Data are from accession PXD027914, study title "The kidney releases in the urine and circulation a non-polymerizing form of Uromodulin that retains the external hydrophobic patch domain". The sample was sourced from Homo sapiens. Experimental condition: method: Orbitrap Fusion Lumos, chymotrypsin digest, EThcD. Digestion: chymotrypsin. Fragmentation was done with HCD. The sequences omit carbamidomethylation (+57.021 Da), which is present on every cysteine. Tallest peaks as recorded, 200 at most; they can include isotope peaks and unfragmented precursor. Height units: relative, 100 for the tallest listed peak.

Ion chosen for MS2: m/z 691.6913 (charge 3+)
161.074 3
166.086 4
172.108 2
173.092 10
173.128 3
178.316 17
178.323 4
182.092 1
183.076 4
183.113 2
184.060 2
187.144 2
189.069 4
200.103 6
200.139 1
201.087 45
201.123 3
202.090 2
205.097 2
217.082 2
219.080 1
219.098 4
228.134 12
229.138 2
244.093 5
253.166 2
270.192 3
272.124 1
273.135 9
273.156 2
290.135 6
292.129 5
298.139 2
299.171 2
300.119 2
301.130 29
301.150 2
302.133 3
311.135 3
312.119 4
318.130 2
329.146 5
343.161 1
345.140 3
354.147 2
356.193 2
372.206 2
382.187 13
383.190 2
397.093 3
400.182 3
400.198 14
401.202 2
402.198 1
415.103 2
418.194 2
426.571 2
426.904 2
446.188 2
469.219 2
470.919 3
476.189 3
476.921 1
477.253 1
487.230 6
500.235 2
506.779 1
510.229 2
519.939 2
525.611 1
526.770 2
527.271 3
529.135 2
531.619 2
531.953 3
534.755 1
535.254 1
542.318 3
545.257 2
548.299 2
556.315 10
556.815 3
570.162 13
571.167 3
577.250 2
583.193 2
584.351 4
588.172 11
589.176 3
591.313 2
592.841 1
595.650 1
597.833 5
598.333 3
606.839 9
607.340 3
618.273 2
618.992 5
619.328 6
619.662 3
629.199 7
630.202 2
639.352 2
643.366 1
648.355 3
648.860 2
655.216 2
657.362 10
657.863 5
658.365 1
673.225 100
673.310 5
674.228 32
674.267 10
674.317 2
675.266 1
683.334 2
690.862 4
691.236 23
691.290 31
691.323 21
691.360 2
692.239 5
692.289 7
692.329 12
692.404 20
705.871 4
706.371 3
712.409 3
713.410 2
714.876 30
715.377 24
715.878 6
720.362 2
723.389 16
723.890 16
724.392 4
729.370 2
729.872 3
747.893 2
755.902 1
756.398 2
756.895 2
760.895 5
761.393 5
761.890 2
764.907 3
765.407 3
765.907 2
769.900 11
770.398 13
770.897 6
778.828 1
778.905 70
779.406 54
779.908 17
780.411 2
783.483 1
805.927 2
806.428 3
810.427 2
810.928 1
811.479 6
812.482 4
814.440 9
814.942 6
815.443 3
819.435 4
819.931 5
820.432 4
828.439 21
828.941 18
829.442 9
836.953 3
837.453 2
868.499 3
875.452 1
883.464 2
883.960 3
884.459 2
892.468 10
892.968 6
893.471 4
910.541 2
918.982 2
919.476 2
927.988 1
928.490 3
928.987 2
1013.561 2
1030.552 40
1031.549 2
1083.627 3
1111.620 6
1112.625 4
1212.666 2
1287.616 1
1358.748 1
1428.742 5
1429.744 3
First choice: LREGKQVGSGVTTDQVQAEA
Est. probability: 99%
Next best: n/a
Modifications: none
Formula: C85H145N27O33
Calculated monoisotopic mass: 2072.0498 Da
Mass error: +1.1 ppm
Explained intensity: 42%
Cleavage: one end was not made by the enzyme
Peak assignments: 201.09: y2-H2O; 202.09: y2-H2O+i; 219.10: y2; 253.17: b2-NH3; 270.19: b2; 272.12: y3-H2O; 290.14: y3; 299.17: internal-VQA; 300.12: internal-TTD-H2O; 301.15: internal-VGSG; 311.14: internal-QAE-H2O; 318.13: internal-TTD; 329.15: internal-QAE; 343.16: internal-DQV; 345.14: internal-TDQ; 356.19: internal-QVQ; 400.18: y4-H2O; 418.19: y4; 446.19: internal-TTDQ; 500.24: y5-NH3; 506.78: b10^2; 556.32: b11^2; 556.82: b11^2+i; 584.35: b5; 597.83: b12-H2O^2; 598.33: b12-H2O^2+i; 606.84: b12^2; 607.34: b12^2+i; 648.36: b13-H2O^2; 648.86: b13-H2O^2+i; 657.36: b13^2; 657.86: b13^2+i; 658.37: b13^2+2i; 705.87: b14-H2O^2; 706.37: b14-H2O^2+i; 712.41: b6; 713.41: b6+i; 714.88: b14^2; 715.38: b14^2+i; 715.88: b14^2+2i; 769.90: b15-H2O^2; 770.40: b15-NH3^2; 770.90: b15-NH3^2+i; 778.91: b15^2; 779.41: b15^2+i; 779.91: b15^2+2i; 780.41: b15^2+3i; 783.48: a7; 811.48: b7; 812.48: b7+i; 819.44: b16-H2O^2; 819.93: b16-NH3^2; 820.43: b16-NH3^2+i; 828.44: b16^2; 828.94: b16^2+i; 829.44: b16^2+2i; 868.50: b8; 883.46: b17-H2O^2; 883.96: b17-NH3^2; 884.46: b17-NH3^2+i; 892.47: b17^2; 892.97: b17^2+i; 893.47: b17^2+2i; 918.98: b18-H2O^2; 919.48: b18-H2O^2+i; 927.99: b18^2; 928.49: b18^2+i; 928.99: b18^2+2i; 1083.63: a11; 1111.62: b11; 1112.63: b11+i; 1212.67: b12; 1428.74: b14; 1429.74: b14+i